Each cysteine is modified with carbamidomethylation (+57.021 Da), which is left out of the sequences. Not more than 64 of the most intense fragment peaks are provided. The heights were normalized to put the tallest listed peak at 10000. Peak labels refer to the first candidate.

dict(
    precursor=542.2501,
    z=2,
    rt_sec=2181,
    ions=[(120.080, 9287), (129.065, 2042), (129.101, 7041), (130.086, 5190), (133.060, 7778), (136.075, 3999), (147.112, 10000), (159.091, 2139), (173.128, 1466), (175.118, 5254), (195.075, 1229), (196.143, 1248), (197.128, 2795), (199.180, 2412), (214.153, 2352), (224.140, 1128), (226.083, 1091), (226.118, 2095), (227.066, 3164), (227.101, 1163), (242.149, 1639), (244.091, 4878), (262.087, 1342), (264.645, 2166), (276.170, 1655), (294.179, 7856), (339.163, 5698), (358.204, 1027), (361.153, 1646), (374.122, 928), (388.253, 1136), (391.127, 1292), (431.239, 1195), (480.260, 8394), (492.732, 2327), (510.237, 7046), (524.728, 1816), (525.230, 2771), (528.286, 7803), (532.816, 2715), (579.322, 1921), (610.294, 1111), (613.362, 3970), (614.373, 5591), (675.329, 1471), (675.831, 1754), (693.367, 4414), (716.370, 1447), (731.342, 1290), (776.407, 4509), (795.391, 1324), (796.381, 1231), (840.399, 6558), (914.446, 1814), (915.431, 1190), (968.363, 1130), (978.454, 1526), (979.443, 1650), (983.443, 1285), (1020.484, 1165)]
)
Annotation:
mz,ion
147.112,y1 +K
294.179,y2 +F
480.260,y3 +W
579.322,y4 +V
693.367,y5 +N
840.399,y6 +M(+15.99)
244.091,b2 +DQ
391.127,b3 +M(+15.99)
129.101,y1-H2O
130.086,y1-NH3
276.170,y2-H2O
776.407,y6-CH4SO
226.083,b2-H2O
227.066,b2-NH3
361.153,int(M(+15.99)NV)
120.080,Imm-F
159.091,Imm-W
Putative peptide: DQM(+15.99)NVWFK
P(correct): 0.99
Mods: oxidation on M3 | Molecular formula: C49H70N12O14S | Theoretical neutral mass: 1082.4855 Da | Share of listed intensity explained: 44% | Backbone bonds with an ion: 6 of 7 | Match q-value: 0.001 | Neutral mass: 1082.486 Da

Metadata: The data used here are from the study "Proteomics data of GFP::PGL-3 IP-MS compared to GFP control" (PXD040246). The sample analysed here came from Caenorhabditis elegans. Recorded for this sample: material: embryos; treatment: heat stress (26 °C); extract: GFP-Trap immunoprecipitation. Cleaved with trypsin. Instrument: Orbitrap Exploris 480; fragmentation: HCD.